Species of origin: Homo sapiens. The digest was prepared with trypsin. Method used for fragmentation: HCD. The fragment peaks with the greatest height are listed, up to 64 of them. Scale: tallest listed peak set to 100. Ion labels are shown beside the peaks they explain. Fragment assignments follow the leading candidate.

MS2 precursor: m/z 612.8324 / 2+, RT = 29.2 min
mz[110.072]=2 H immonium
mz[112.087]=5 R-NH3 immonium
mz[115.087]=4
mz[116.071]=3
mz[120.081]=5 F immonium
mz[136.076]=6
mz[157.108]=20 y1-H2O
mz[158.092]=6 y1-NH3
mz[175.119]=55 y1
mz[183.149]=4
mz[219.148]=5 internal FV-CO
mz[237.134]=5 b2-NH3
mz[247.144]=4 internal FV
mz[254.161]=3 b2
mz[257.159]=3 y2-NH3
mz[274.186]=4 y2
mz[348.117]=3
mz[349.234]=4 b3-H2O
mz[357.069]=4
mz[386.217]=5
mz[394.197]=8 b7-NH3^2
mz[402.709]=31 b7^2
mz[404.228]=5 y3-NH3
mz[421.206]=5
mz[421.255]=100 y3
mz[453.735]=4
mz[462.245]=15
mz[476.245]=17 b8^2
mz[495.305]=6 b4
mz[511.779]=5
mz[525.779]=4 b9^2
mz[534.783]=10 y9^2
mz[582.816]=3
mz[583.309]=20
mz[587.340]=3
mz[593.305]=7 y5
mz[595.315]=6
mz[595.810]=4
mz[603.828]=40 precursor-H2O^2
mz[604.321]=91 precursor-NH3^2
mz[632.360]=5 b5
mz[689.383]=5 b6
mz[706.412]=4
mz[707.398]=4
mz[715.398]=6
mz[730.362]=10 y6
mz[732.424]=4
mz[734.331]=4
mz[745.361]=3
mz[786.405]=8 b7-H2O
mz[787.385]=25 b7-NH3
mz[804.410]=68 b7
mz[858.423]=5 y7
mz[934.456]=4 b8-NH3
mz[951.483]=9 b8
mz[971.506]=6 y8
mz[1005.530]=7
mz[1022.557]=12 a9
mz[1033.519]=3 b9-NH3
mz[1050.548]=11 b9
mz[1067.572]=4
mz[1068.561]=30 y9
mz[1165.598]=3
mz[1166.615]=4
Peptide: RPIQHGDFVR
Confidence: firm, 99%
Mods: none | Chemical formula: C54H85N19O14 | Calculated monoisotopic mass: 1223.6523 Da | Mass error: -1.7 ppm | Cleavages seen: 9 of 9 | Source protein: NAD-dependent protein lipoamidase sirtuin-4, mitochondrial (SIRT4, Q9Y6E7) | Residues: 88-97 | Residues the ladder does not order: none